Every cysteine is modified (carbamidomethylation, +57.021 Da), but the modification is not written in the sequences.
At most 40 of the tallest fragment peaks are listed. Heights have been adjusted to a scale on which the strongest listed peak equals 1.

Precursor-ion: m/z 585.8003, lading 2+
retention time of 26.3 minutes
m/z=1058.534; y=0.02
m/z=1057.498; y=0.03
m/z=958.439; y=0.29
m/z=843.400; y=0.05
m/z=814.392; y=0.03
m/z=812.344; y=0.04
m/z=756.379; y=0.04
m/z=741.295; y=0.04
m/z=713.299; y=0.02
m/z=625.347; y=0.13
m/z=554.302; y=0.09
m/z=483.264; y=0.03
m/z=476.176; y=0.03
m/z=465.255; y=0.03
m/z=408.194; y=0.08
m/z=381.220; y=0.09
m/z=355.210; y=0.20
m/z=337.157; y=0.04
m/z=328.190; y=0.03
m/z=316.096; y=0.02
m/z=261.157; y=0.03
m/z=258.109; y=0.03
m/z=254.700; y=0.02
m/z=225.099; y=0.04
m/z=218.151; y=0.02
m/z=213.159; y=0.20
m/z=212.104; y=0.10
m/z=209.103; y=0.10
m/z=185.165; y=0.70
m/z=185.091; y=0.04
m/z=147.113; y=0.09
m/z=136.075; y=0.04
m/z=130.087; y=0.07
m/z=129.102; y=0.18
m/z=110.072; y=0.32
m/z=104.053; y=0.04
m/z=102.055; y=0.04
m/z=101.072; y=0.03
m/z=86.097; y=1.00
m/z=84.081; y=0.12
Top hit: IVDSMAAQHAK, near certain, 99%
Modifications: none | Chemical formula: C49H83N15O16S | Monoisotopic mass: 1169.5863 Da | Backbone bonds with an ion: 10 of 10 | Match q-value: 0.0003 | Neutral mass: 1169.586 Da | Order taken from the database: none
Peaks accounted for:
84.081  imm K-17
86.097  imm L/I
101.072  imm Q
104.053  imm M
110.072  imm H
129.102  y1-18
130.087  y1-17
147.113  y1
185.165  a2
209.103  internal HA
213.159  b2
218.151  y2
328.190  b3
355.210  y3
465.255  y4-18
483.264  y4
554.302  y5
625.347  y6
756.379  y7
843.400  y8
958.439  y9
1057.498  y10

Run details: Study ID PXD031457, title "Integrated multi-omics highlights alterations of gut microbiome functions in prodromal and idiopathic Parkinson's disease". Fecal proteins reduced (DTT), alkylated (iodoacetamide), SP3 bead clean-up, trypsin digestion, two peptide elution fractions; nanoLC on Acclaim PepMap C18 coupled via TriVersa NanoMate to Q Exactive HF, full MS 350-1550 m/z at 120,000 resolution, label-free. Digestion was done with trypsin. Source instrument: Q Exactive HF.